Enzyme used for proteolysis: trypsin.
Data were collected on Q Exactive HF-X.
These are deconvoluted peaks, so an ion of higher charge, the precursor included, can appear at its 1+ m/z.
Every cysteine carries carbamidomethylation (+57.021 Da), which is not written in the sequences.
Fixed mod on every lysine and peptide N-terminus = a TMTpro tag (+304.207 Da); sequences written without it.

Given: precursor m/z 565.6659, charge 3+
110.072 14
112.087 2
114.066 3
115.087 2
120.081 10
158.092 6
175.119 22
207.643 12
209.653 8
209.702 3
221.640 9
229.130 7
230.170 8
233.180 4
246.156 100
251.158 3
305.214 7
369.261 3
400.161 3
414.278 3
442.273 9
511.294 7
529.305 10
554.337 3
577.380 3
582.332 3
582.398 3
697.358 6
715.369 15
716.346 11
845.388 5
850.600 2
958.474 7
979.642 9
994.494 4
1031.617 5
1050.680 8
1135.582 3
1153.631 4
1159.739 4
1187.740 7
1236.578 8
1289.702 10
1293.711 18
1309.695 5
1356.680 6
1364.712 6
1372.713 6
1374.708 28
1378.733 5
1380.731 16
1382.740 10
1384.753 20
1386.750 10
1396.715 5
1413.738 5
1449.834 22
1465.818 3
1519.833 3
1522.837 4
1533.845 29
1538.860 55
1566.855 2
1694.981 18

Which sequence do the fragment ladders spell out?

A precursor at m/z 565.6659 with charge 3+ means a neutral mass of 1693.976 Da.

In the y series, reading runs from the C-terminus and begins at water plus a proton (19.018):
y1 175.119: +156.101 = R
y2 246.156: +71.037 = A
y? 716.346: +470.190 = an unassigned stretch
y? 845.388: +129.042 = E
y? 958.474: +113.086 = L/I
Step from the last y ion to MH+: 736.51 = K(+304.21) with the terminal +304.21

b ladder, starting at 1.007 for a proton, read from the N-terminus:
b2 850.600: +849.593 = tentatively K(+304.21) + L/I, after taking off the terminal +304.21, order unknown
b3 979.642: +129.042 = E
b4 1050.680: +71.038 = A
b5 1187.740: +137.060 = H
b7 1449.834: +262.094 = tentatively D + F, or M + M, order unknown
Delta mass, final b ion to full peptide (MH+ minus water): 227.14 = tentatively A + R, or L/I + N, or Q + V, order unknown

So far the sequence reads KLEAH[262.094 Da]AR, with masses in place of the unread parts. L is written for L/I.

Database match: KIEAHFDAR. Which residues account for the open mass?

FD accounts for the 262.094 gap (calc. 262.095).
Whole peptide: calculated 1693.976 Da, measured 1693.976.

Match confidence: 0.99
Annotation:
- 175.12: y(1)
- 246.16: y(2)
- 716.35: y(6)
- 845.39: y(7)
- 958.47: y(8)
- 369.26: b(1) 2+
- 850.60: b(2)
- 979.64: b(3)
- 1050.68: b(4)
- 1187.74: b(5)
- 1449.83: b(7)
- 158.09: y(1)-NH3
- 229.13: y(2)-NH3
- 1159.74: a(5)
- 1694.98: precursor
- 400.16: int. HFD
- 110.07: H immonium
- 112.09: R-NH3 immonium
- 120.08: F immonium
- 305.21: intact tag